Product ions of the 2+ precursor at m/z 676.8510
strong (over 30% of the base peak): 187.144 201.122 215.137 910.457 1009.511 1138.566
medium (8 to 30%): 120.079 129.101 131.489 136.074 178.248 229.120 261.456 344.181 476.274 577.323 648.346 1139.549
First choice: TLEVDFATELSK
Est. probability: 0.99
Formula: C60H97N13O22; Calculated monoisotopic mass: 1351.6871 Da; Intensity explained: 83%; Backbone bonds with an ion: 6 of 11; Order taken from the database: T1-L2, D5-F6, E9-K12
Assigned peaks:
120.079 Imm-F
129.101 y1-H2O+
187.144 a2+
201.122 internal-LS
215.137 b2+
229.120 internal-EV
344.181 b3+
476.274 y4+
577.323 y5+
648.346 y6+
910.457 y8+
1009.511 y9+
1138.566 y10+

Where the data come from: Recorded for this sample: organism: Saccharomyces cerevisiae. The peptides come from proteins digested with trypsin. Which fragmentation method? HCD.